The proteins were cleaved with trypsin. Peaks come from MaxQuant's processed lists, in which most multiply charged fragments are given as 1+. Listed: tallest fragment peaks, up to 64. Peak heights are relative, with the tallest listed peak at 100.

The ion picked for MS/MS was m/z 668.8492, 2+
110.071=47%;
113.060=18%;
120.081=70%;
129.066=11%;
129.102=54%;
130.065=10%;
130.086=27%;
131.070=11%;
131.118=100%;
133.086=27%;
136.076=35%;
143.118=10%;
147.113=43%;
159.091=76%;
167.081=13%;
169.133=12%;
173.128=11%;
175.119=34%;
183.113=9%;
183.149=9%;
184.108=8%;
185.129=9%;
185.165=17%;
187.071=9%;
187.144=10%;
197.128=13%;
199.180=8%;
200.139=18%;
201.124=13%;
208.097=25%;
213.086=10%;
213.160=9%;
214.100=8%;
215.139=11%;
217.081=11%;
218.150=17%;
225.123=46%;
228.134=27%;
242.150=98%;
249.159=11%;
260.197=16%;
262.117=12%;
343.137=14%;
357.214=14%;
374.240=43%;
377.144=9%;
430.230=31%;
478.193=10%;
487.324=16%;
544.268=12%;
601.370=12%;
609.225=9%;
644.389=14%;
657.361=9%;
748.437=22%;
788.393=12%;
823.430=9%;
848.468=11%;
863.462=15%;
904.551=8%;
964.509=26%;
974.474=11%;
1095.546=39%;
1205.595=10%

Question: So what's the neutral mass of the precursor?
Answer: The m/z less the proton mass (1.00728), all multiplied by 2, is 1335.684 Da.

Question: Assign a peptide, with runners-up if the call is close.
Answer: LQMTDFNINLK
Confidence in the match: 99%

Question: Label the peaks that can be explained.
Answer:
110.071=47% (none);
113.060=18% (none);
120.081=70% (F immonium);
129.066=11% (none);
129.102=54% (y1-H2O);
130.065=10% (none);
130.086=27% (y1-NH3);
131.070=11% (none);
131.118=100% (none);
133.086=27% (none);
136.076=35% (none);
143.118=10% (none);
147.113=43% (y1);
159.091=76% (none);
167.081=13% (none);
169.133=12% (none);
173.128=11% (none);
175.119=34% (none);
183.113=9% (none);
183.149=9% (none);
184.108=8% (none);
185.129=9% (none);
185.165=17% (none);
187.071=9% (none);
187.144=10% (none);
197.128=13% (none);
199.180=8% (none);
200.139=18% (none);
201.124=13% (none);
208.097=25% (none);
213.086=10% (none);
213.160=9% (none);
214.100=8% (none);
215.139=11% (none);
217.081=11% (none);
218.150=17% (none);
225.123=46% (b2-NH3);
228.134=27% (none);
242.150=98% (b2);
249.159=11% (none);
260.197=16% (y2);
262.117=12% (none);
343.137=14% (none);
357.214=14% (y3-NH3);
374.240=43% (y3);
377.144=9% (internal DFN);
430.230=31% (none);
478.193=10% (internal TDFN);
487.324=16% (y4);
544.268=12% (none);
601.370=12% (y5);
609.225=9% (none);
644.389=14% (none);
657.361=9% (none);
748.437=22% (y6);
788.393=12% (none);
823.430=9% (none);
848.468=11% (none);
863.462=15% (y7);
904.551=8% (none);
964.509=26% (y8);
974.474=11% (none);
1095.546=39% (y9);
1205.595=10% (y10-H2O)

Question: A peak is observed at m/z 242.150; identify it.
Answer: Ion: b2. m/z: 242.150. Corresponds to the first 2 residues (LQ), charge 1+.

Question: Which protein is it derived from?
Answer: Rab3 GTPase-activating protein regulatory subunit isoform X1 (LOC118281585, A0A9R0EU52, Spodoptera frugiperda), residues 860 to 870; the same sequence is also encoded elsewhere (other genes: 1).

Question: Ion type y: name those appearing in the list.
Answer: y1, y2, y3, y4, y5, y6, y7, y8 and y9.